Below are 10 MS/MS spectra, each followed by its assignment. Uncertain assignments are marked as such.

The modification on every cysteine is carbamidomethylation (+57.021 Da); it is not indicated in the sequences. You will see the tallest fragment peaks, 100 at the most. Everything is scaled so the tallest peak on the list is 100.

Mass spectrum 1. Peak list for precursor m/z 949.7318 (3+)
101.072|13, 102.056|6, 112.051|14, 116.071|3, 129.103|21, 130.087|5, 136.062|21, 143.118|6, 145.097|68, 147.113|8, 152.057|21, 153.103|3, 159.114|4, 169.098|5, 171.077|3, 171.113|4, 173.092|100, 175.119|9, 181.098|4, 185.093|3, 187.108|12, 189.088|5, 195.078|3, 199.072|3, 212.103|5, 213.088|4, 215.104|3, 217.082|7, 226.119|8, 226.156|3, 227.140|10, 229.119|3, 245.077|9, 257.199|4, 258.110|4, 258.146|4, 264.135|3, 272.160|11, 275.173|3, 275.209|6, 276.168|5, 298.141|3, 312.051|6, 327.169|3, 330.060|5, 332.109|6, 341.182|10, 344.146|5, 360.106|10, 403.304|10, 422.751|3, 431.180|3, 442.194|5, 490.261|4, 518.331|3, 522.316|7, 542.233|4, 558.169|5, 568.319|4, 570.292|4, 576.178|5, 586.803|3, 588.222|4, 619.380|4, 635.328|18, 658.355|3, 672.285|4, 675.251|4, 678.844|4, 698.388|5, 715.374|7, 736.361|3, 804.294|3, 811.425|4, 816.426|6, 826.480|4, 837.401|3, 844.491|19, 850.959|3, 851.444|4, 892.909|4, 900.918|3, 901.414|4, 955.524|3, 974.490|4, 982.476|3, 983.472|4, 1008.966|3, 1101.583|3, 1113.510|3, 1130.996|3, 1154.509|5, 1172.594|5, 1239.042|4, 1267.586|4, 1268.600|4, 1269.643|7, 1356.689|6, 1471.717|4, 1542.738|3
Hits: {"TAVSEDEDVEMADAS[+79.9663]DEQPQTDKKK picked at isotope +1": 0.99}
Share of listed intensity explained: 62%
From protein: PWWP domain-containing protein (crf4-3, Q7SH45)
Species: Neurospora crassa
What each peak is: y1 = 147.11; y2 = 275.21; y3 = 403.30; y4 = 518.33; y5 = 619.38; y7 = 844.49; y7++ = 422.75; y9 = 1101.58; b2 = 173.09; b3 = 272.16; y1-H2O = 129.10; y1-NH3 = 130.09; y2-H2O = 257.20; y7-H2O = 826.48; y8-NH3 = 955.52; y12-H3PO4 = 1356.69; y12-H3PO4++ = 678.84; y13-H3PO4 = 1471.72; y13-H3PO4++ = 736.36; y14-H3PO4 = 1542.74; y15-H3PO4++ = 837.40; y18-H3PO4++ = 1008.97; y20-H3PO4++ = 1131.00; y22-H3PO4++ = 1239.04; b4-H2O = 341.18; a2 = 145.10; int(AV-CO) = 143.12; int(VS-CO) = 159.11; int(VS-H2O) = 169.10; int(AV) = 171.11; int(VS) = 187.11; int(SE-CO) = 189.09; int(SE-H2O) = 199.07; int(DV) = 215.10; int(SE) = 217.08; int(QP) = 226.12; int(VE) = 229.12; int(ED) = 245.08; int(EQ) = 258.11; int(AVS) = 258.15; int(PQT) = 327.17; int(SED) = 332.11; int(EDV) = 344.15; int(DED) = 360.11; int(VSED) = 431.18; int(PQTD) = 442.19; int(PQTDK) = 570.29; int(PQTDKK) = 698.39; imm(Q) = 101.07; imm(E) = 102.06

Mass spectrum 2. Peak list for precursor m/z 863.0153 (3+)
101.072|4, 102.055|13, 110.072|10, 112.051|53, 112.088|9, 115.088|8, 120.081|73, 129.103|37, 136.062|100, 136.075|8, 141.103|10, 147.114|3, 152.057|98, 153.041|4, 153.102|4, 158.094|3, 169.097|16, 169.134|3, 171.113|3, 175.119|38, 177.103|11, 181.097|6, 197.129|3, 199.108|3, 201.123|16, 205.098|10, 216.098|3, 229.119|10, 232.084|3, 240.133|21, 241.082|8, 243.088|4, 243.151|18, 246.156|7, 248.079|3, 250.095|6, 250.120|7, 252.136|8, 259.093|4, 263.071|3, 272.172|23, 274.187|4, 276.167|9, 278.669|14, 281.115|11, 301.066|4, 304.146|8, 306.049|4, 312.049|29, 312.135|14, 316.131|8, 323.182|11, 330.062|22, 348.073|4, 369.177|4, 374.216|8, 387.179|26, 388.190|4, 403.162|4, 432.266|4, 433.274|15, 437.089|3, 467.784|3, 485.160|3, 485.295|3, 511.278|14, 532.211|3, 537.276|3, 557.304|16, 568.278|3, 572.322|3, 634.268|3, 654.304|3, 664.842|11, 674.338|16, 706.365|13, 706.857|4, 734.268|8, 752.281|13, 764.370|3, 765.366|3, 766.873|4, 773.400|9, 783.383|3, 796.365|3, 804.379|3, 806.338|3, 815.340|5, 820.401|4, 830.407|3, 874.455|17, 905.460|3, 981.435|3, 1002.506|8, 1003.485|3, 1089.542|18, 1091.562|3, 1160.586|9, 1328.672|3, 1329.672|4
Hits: {"RM[+15.9949]T[+79.9663]PST[+79.9663]PMT[+79.9663]PAASQTVYHQAR": 0.75, "RM[+15.9949]T[+79.9663]PS[+79.9663]TPMT[+79.9663]PAASQTVYHQAR": 0.20}
The peaks do not settle the modification site.
From protein: Cell division control protein (NCU02776, Q7SE18)
Species: Neurospora crassa
What each peak is (top candidate): y1 = 175.12; y2 = 246.16; y3 = 374.22; y4 = 511.28; y5 = 674.34; y6 = 773.40; y7 = 874.46; y8 = 1002.51; y9 = 1089.54; y10 = 1160.59; y12 = 1328.67; y12++ = 664.84; b2 = 304.15; b3 = 485.16; y1-NH3 = 158.09; y13-H3PO4++ = 706.37; y15-H3PO4++ = 820.40; b3-H3PO4 = 387.18; b6-H3PO4 = 752.28; int(PAA) = 240.13; imm(Q) = 101.07; imm(H) = 110.07; imm(R-NH3) = 112.09; imm(Y) = 136.08; y12 isotope = 1329.67

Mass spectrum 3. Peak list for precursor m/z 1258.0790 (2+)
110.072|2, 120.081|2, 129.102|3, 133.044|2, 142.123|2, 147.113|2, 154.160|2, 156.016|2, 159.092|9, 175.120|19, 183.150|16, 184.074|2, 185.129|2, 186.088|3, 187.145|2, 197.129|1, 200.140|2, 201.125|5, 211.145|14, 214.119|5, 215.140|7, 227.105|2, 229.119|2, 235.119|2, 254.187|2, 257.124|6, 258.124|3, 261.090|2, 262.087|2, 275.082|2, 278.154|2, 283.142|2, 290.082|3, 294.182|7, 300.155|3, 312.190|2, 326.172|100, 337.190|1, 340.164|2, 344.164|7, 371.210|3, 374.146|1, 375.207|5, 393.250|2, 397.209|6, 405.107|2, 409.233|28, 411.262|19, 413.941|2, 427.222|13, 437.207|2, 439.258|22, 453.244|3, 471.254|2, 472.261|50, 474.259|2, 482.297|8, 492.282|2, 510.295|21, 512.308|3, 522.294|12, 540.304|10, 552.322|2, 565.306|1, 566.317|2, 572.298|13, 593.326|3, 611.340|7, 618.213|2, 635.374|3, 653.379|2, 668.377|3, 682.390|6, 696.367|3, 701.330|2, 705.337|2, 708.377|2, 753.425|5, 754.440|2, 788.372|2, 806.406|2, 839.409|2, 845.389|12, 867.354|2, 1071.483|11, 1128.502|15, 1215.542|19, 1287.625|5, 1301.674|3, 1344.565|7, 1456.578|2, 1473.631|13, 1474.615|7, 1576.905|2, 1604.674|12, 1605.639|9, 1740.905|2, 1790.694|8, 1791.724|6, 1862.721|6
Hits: {"ITPLDIAWMEESGPEGSEYPHR picked at isotope +1": 0.99}
Share of listed intensity explained: 56%
From protein: Clustered mitochondria protein homolog (clu1, Q7RY84)
Species: Neurospora crassa
What each peak is: y1 = 175.12; y3 = 409.23; y4 = 572.30; y5 = 701.33; y6 = 788.37; y7 = 845.39; y9 = 1071.48; y10 = 1128.50; y11 = 1215.54; y12 = 1344.57; y13 = 1473.63; y14 = 1604.67; b2 = 215.14; b3 = 312.19; b5 = 540.30; b6 = 653.38; y13-NH3 = 1456.58; b2-H2O = 197.13; b3-H2O = 294.18; b5-H2O = 522.29; b6-H2O = 635.37; a2 = 187.15; a5 = 512.31; int(DIA) = 300.16; int(PLD) = 326.17; int(IAW) = 371.21; int(TPLD) = 427.22; int(PLDI) = 439.26; int(PLDIA) = 510.30; imm(H) = 110.07; imm(W) = 159.09

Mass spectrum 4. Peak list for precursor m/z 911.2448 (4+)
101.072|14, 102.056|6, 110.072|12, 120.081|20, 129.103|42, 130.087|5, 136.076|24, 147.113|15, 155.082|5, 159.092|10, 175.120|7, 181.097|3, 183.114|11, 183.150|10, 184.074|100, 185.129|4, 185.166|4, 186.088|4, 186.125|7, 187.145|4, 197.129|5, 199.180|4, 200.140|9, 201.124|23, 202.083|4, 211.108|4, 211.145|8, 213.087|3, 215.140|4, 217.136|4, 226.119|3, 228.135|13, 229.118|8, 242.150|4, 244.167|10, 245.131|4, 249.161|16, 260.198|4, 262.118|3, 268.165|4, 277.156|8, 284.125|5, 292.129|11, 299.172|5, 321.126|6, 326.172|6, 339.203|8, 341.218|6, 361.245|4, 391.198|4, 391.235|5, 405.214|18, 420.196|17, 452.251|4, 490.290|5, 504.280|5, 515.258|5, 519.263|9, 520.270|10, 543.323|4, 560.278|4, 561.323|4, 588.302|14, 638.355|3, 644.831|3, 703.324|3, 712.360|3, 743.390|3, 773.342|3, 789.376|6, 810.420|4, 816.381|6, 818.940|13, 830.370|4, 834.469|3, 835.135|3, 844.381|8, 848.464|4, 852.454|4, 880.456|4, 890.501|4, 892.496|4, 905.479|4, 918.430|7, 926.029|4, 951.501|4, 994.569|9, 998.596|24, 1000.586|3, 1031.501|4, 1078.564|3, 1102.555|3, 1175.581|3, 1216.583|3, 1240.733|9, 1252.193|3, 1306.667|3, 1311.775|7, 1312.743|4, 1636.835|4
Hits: {"IYQVIGAVVDVKFDTDKLPPILNALETQNNGQK picked at isotope +1": 0.90}
Share of listed intensity explained: 32%
From protein: ATP synthase subunit beta, mitochondrial (atp-2, P23704)
Species: Neurospora crassa
What each peak is: y1 = 147.11; y5 = 560.28; y7 = 789.38; y8 = 918.43; y9 = 1031.50; y10 = 1102.56; y11 = 1216.58; y15 = 1636.84; y15++ = 818.94; b2 = 277.16; b3 = 405.21; b4 = 504.28; y1-H2O = 129.10; y1-NH3 = 130.09; y15-NH3++ = 810.42; a2 = 249.16; int(GAV) = 228.14; int(IGA) = 242.15; int(LNA) = 299.17; int(QVI) = 341.22; int(YQV) = 391.20; imm(Q) = 101.07; imm(E) = 102.06; imm(F) = 120.08; imm(Y) = 136.08

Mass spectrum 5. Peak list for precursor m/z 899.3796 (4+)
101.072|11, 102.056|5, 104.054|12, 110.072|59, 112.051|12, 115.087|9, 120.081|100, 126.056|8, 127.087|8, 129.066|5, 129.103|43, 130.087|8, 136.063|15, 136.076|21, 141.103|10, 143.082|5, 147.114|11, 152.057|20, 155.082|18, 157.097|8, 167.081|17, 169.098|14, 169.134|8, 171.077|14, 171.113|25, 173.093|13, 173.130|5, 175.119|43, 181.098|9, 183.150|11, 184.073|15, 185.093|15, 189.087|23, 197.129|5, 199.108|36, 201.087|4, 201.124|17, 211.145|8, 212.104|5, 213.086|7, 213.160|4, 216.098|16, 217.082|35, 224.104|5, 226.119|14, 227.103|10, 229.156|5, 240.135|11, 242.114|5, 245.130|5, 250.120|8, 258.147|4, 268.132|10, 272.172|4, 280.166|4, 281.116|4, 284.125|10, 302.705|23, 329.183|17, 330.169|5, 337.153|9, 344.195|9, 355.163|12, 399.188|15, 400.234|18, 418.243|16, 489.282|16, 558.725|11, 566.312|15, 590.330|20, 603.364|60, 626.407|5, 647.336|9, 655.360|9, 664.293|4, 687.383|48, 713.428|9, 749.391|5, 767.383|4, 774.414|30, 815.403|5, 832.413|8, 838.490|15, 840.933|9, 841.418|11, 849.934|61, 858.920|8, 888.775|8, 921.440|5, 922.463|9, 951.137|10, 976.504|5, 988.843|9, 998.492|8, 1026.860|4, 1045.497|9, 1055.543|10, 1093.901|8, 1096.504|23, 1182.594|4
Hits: {"TPSS[+79.9663]PSLNHDFFSDMSTHTNNSSTM[+15.9949]SPTAGSVR picked at isotope +1": 0.40, "TPSSPS[+79.9663]LNHDFFSDMSTHTNNSSTM[+15.9949]SPTAGSVR picked at isotope +1": 0.10, "TPS[+79.9663]SPSLNHDFFSDMSTHTNNSSTM[+15.9949]SPTAGSVR picked at isotope +1": 0.10, "T[+79.9663]PSSPSLNHDFFSDMSTHTNNSSTM[+15.9949]SPTAGSVR picked at isotope +1": 0.05, "something unlisted": 0.35}
The peaks do not settle the modification site.
What each peak is (top candidate): y1 = 175.12; y4 = 418.24; y5 = 489.28; y6 = 590.33; y7 = 687.38; y7++ = 344.20; y8 = 774.41; b2 = 199.11; b10++ = 558.73; y4-H2O = 400.23; b2-H2O = 181.10; b3-H2O = 268.13; b4-H3PO4 = 355.16; a2 = 171.11; a3 = 258.15; int(AGS) = 216.10; imm(M) = 104.05; imm(H) = 110.07; imm(F) = 120.08

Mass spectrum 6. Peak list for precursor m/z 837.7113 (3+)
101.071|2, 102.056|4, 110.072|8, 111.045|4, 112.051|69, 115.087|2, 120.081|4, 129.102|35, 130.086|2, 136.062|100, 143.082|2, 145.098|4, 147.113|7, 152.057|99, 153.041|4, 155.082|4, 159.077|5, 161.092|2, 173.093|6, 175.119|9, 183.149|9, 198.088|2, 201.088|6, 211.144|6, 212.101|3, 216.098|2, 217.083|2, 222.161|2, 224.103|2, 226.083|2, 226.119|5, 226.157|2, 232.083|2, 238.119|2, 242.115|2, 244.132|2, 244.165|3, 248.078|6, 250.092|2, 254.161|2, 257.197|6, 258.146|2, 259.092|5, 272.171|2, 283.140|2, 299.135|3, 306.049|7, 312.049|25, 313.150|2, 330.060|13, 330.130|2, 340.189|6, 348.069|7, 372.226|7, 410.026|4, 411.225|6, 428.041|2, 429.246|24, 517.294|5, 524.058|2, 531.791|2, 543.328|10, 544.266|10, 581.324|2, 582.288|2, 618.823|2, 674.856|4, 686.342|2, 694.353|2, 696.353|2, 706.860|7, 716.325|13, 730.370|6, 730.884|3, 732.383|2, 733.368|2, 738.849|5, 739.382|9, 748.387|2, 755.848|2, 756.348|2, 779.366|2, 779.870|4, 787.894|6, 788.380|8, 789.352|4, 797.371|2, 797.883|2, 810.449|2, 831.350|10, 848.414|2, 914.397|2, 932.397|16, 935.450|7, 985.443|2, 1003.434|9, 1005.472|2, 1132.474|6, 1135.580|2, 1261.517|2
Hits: {"KKPLEAGNTS[+79.9663]AAEEATDGDDGPQK picked at isotope +2": 0.65, "KKPLEAGNT[+79.9663]SAAEEATDGDDGPQK picked at isotope +2": 0.25}
The peaks do not settle the modification site.
From protein: Ams2/SPT21 N-terminal domain-containing protein (NCU01461, A3RNI3)
Species: Neurospora crassa
What each peak is (top candidate): y1 = 147.11; y3 = 372.23; y4 = 429.25; y5 = 544.27; y7 = 716.33; y8 = 831.35; y9 = 932.40; y10 = 1003.43; y11 = 1132.47; y12 = 1261.52; b2 = 257.20; b2++ = 129.10; y1-NH3 = 130.09; y2-NH3 = 258.15; b8-NH3++ = 411.23; b17-H3PO4++ = 848.41; int(GPQ) = 283.14; int(AEE) = 330.13; int(PLE) = 340.19; int(PLEAGN) = 582.29; imm(Q) = 101.07; imm(E) = 102.06

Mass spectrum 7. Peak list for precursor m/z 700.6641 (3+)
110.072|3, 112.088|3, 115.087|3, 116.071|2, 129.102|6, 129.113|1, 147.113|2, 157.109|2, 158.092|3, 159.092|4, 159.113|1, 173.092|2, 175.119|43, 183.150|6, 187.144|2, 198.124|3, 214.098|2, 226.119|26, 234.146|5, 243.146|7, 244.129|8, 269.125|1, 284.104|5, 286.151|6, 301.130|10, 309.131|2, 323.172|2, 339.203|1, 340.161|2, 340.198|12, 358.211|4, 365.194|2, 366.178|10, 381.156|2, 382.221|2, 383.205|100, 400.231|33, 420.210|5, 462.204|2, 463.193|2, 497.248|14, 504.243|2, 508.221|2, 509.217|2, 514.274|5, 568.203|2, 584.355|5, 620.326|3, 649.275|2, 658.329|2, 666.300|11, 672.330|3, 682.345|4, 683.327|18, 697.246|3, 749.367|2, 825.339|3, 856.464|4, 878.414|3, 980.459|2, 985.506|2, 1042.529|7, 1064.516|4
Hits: {"AEDHDEKPISVEETVGESK picked at isotope +1": 0.90}
Share of listed intensity explained: 10%
From protein: Uncharacterized protein (NCU01283, V5IMD1)
Species: Neurospora crassa
What each peak is: y1 = 147.11; y2 = 234.15; y4 = 420.21; y6 = 620.33; y7 = 749.37; y8 = 878.41; y10 = 1064.52; b5 = 568.20; b6 = 697.25; b7 = 825.34; y1-H2O = 129.10; a2 = 173.09; imm(H) = 110.07

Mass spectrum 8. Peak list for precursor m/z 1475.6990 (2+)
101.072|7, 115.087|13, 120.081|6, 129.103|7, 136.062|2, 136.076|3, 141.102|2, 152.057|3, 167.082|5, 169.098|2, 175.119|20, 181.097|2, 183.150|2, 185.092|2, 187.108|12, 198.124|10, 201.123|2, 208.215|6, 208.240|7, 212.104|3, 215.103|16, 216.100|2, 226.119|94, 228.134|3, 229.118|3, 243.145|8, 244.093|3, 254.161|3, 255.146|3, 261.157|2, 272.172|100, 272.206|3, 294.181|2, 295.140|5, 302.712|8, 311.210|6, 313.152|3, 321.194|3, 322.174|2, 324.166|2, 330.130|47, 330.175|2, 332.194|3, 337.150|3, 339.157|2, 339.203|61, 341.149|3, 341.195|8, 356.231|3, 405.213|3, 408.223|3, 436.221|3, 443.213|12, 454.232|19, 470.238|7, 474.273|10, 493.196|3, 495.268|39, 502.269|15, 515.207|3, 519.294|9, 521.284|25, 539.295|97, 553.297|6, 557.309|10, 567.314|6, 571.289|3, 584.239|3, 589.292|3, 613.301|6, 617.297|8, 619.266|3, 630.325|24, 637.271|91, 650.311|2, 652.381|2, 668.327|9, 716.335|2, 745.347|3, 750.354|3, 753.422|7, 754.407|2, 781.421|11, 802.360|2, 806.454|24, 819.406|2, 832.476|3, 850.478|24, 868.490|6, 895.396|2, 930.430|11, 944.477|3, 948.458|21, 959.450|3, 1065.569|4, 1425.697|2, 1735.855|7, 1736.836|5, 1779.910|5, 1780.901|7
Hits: {"DVDLPQLYQPSQSDSLSQPTIPTS[+79.9663]PR picked at isotope +1": 0.99}
Share of listed intensity explained: 68%
From protein: Uncharacterized protein (NCU03260, Q7SEG8)
Species: Neurospora crassa
What each peak is: y1 = 175.12; y2 = 272.17; y5 = 637.27; y6 = 750.35; y8 = 948.46; b2 = 215.10; b3 = 330.13; b4 = 443.21; b6 = 668.33; b8 = 944.48; y2-H2O = 254.16; y2-NH3 = 255.15; y3-H3PO4 = 341.20; y5-H3PO4 = 539.30; y5-H2O = 619.27; y6-H3PO4 = 652.38; y7-H3PO4 = 753.42; y8-H3PO4 = 850.48; y10-H3PO4 = 1065.57; b6-H2O = 650.31; a2 = 187.11; int(PS-H2O) = 167.08; int(PS) = 185.09; int(PQ-CO) = 198.12; int(SL) = 201.12; int(SQ) = 216.10; int(PQ) = 226.12; int(DL) = 229.12; int(QPS-H2O) = 295.14; int(QPS) = 313.15; int(LPQ) = 339.20; int(QLY) = 405.21; int(DLPQ) = 454.23; int(PQLY) = 502.27; int(PSQSD) = 515.21; int(PQLYQ) = 630.33; imm(Q) = 101.07; imm(Y) = 136.08

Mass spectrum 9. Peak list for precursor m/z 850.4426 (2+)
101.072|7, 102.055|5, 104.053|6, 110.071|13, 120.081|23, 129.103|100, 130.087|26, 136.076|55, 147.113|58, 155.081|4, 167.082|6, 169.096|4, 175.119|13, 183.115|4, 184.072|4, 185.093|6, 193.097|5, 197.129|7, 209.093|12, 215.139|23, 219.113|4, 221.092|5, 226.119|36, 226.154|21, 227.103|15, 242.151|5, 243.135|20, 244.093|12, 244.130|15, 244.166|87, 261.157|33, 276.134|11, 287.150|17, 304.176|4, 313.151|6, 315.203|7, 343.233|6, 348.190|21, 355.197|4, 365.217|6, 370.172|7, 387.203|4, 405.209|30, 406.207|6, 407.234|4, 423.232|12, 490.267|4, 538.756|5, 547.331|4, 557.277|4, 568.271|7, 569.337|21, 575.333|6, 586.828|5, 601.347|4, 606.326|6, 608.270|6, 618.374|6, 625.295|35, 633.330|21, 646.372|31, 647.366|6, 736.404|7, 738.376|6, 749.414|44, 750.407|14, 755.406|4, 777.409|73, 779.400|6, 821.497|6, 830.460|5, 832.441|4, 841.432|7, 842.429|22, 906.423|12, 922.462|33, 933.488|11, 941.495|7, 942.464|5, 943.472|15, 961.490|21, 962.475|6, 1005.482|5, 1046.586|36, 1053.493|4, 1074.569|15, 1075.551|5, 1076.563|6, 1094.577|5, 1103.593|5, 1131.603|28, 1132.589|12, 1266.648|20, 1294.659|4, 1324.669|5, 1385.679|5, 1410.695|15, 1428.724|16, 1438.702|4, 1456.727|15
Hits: {"FRGTLAMPSIGYGSNK picked at isotope +1": 0.99}
Share of listed intensity explained: 57%
From protein: Large ribosomal subunit protein eL32 (crp-63, Q7RXY1)
Species: Neurospora crassa
What each peak is: y1 = 147.11; y2 = 261.16; y3 = 348.19; y4 = 405.21; y5 = 568.27; y6 = 625.30; y7 = 738.38; y9 = 922.46; y10 = 1053.49; b2 = 304.18; b5 = 575.33; b6 = 646.37; b7 = 777.41; b9 = 961.49; b10 = 1074.57; b11 = 1131.60; b12 = 1294.66; b14 = 1438.70; y1-H2O = 129.10; y1-NH3 = 130.09; y2-NH3 = 244.13; y4-H2O = 387.20; y6-NH3 = 608.27; b2-NH3 = 287.15; b9-H2O = 943.47; a5 = 547.33; a6 = 618.37; a7 = 749.41; a10 = 1046.59; precursor-NH3++ = 841.43; int(PS-H2O) = 167.08; int(PS) = 185.09; int(GY-CO) = 193.10; int(TL-H2O) = 197.13; int(TL) = 215.14; int(GY) = 221.09; int(PSIG) = 355.20; imm(M) = 104.05; imm(F) = 120.08; imm(Y) = 136.08

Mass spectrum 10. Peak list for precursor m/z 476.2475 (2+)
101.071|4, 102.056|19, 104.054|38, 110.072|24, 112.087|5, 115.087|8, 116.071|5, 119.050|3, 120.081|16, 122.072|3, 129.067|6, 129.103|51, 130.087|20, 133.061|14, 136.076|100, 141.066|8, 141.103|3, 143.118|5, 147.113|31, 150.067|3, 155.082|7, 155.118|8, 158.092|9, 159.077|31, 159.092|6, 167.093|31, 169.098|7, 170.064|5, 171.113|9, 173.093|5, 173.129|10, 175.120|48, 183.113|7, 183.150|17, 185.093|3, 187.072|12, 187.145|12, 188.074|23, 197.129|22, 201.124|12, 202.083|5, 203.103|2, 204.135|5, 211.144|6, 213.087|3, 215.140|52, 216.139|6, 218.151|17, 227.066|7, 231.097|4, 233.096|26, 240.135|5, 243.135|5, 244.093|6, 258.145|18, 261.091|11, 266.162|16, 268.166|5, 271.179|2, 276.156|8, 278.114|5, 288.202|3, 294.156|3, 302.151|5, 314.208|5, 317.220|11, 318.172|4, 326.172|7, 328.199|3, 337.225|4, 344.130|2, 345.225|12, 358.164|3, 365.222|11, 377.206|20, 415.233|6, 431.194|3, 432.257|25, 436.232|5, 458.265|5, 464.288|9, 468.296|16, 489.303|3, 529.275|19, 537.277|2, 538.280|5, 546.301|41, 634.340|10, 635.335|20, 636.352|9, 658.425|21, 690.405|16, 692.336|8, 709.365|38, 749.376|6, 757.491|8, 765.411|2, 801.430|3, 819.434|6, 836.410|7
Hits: {"ELYNSGLR": 0.90}
Share of listed intensity explained: 34%
What each peak is: y1 = 175.12; y2 = 288.20; y3 = 345.23; y4 = 432.26; y5 = 546.30; y6 = 709.37; b2 = 243.14; y1-NH3 = 158.09; y2-NH3 = 271.18; y3-NH3 = 328.20; y4-NH3 = 415.23; y5-NH3 = 529.28; y6-NH3 = 692.34; a1 = 102.06; a2 = 215.14; int(SGL-H2O) = 240.14; int(SGL) = 258.15; imm(R-NH3) = 112.09; imm(Y) = 136.08

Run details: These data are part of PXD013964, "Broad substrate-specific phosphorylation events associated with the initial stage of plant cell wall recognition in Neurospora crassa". Organism(s): Neurospora crassa. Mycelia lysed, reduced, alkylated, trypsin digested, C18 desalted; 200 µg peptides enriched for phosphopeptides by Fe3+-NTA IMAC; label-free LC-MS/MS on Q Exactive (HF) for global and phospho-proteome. Peptides were produced with trypsin as the protease.